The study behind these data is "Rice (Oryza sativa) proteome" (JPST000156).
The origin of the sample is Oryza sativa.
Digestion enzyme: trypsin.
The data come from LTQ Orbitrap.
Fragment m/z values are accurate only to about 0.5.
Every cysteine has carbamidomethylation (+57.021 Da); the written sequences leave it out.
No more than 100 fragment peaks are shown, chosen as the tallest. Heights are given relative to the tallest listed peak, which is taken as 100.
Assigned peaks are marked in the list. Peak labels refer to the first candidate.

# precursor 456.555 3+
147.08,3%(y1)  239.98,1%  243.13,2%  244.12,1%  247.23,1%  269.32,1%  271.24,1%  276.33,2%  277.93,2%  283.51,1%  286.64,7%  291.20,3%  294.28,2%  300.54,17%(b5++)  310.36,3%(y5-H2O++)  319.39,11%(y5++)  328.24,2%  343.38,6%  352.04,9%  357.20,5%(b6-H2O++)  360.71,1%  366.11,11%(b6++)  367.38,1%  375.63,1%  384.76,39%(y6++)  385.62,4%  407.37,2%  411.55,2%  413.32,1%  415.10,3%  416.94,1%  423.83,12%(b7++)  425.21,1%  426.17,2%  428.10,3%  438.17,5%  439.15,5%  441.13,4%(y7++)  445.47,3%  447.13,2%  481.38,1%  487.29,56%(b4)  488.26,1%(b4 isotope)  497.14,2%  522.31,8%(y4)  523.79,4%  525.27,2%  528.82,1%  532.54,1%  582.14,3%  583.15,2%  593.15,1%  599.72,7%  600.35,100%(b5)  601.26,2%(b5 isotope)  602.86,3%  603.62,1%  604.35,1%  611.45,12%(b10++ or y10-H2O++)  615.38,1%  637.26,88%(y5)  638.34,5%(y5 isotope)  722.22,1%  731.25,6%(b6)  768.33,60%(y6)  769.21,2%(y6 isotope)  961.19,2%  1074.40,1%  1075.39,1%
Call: KNDELMDDLFK [confident, 99%]
Mods: none | Formula: C59H94N14O21S | Explained intensity: 80% | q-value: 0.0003 | Protein's organism: Oryza sativa | Observed mass: 1366.643 Da | Order taken from the database: K1-E4, D8-F10